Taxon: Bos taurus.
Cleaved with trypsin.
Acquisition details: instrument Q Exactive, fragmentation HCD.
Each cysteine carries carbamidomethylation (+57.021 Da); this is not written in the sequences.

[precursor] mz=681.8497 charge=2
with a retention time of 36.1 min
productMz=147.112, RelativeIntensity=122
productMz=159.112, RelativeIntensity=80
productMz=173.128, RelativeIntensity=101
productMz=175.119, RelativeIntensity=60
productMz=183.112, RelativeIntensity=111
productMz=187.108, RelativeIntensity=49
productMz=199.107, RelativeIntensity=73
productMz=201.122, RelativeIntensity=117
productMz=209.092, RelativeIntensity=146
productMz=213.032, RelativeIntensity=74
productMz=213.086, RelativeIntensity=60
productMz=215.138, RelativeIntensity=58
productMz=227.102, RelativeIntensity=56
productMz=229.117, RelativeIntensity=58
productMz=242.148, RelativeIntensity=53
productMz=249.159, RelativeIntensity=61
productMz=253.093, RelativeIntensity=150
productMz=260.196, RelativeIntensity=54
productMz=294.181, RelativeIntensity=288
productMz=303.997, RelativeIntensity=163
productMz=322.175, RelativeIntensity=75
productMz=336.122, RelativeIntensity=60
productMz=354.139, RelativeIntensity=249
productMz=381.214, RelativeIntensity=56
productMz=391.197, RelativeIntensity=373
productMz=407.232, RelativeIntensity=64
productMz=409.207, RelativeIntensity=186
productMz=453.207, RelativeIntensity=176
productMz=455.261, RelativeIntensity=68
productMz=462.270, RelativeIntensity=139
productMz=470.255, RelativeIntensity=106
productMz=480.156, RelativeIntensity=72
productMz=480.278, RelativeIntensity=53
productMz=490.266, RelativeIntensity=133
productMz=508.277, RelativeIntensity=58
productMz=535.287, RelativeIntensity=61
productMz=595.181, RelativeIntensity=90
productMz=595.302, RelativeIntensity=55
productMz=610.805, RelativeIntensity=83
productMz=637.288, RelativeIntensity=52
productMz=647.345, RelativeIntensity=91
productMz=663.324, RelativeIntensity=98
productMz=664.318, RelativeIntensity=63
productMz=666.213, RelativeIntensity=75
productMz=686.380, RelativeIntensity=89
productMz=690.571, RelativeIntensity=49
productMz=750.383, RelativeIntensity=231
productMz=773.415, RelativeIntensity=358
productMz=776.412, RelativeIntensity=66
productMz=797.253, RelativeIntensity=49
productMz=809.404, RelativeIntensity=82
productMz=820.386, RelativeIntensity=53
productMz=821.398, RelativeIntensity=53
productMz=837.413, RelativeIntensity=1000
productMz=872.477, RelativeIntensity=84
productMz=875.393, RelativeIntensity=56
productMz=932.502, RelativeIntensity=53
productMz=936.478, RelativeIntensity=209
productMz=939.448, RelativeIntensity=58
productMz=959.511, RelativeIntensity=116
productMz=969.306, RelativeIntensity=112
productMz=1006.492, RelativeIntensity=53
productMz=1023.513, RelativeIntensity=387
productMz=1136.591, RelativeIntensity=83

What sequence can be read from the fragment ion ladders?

A precursor at m/z 681.8497 with charge 2+ means a neutral mass of 1361.685 Da.

y-ion series, C-terminus onward, starting at 19.018 (water plus a proton):
y1 147.112: +128.094 = K
y2 260.196: +113.084 = L/I
y3 407.232: +147.036 = M(+15.99)
y4 535.287: +128.055 = Q
y6 750.383: +215.096 = a gap that could be N + T, or Q + S
y7 837.413: +87.030 = S
y8 936.478: +99.065 = V
y9 1023.513: +87.035 = S
y10 1136.591: +113.078 = L/I
Subtract the last y ion from the whole peptide (MH+): 226.10 = a gap that could be E + P

Putting the steps together: [226.10]LSVS[215.096]QM(ox)LK. This is not a full sequence. I and L are not distinguished.

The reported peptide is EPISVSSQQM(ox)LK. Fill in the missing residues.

EP accounts for the 226.10 gap (calc. 226.095).
SQ accounts for the 215.096 gap (calc. 215.091).
The whole peptide comes to 1361.686 Da, against 1361.685 measured.

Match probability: 0.99
Peak annotations:
y1 147.112
y2 260.196
y3 407.232
y4 535.287
y6 750.383
y7 837.413
y8 936.478
y9 1023.513
y10 1136.591
b2 227.102
y6-CH4SO 686.380
y7-CH4SO 773.415
y7-NH3 820.386
y8-CH4SO 872.477
y9-CH4SO 959.511
y9-NH3 1006.492
b2-H2O 209.092
b3-H2O 322.175
b4-H2O 409.207
b5-H2O 508.277
b6-H2O 595.302
b9-NH3 939.448
a2 199.107